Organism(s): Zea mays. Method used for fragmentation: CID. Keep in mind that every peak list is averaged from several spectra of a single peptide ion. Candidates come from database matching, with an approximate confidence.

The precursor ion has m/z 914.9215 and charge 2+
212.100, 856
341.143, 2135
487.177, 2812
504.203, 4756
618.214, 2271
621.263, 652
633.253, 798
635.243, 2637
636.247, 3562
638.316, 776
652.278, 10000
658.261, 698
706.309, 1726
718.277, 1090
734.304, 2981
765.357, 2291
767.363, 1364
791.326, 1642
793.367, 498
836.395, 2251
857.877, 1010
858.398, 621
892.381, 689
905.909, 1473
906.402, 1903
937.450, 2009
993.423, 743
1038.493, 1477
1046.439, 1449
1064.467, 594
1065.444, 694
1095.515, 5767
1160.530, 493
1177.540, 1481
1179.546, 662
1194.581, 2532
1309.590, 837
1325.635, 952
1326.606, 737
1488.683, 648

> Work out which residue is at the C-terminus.
Arginine [R].

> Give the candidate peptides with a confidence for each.
NPEYMVGTTALPGYC(+57.02)R, near certain

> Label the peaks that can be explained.
  652.278 y(5)
  765.357 y(6)
  836.395 y(7)
  937.450 y(8)
  1038.493 y(9)
  1095.515 y(10)
  1194.581 y(11)
  1325.635 y(12)
  1488.683 y(13)
  857.877 y(15)++
  212.100 b(2)
  341.143 b(3)
  504.203 b(4)
  635.243 b(5)
  734.304 b(6)
  791.326 b(7)
  892.381 b(8)
  993.423 b(9)
  1064.467 b(10)
  1177.540 b(11)
  487.177 b(4)-NH3
  618.214 b(5)-NH3
  1046.439 b(10)-H2O
  1160.530 b(11)-NH3
  706.309 a(6)
  905.909 precursor-H2O++
  906.402 precursor-NH3++

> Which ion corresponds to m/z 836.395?
m/z 836.395 is y(7): the last 7 residues (ALPGYCR), charge 1+.

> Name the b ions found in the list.
b2, b3, b4, b5, b6, b7, b8, b9, b10 and b11.

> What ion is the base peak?
For m/z 652.278, the assignment is y(5): the last 5 residues (PGYCR), charge 1+.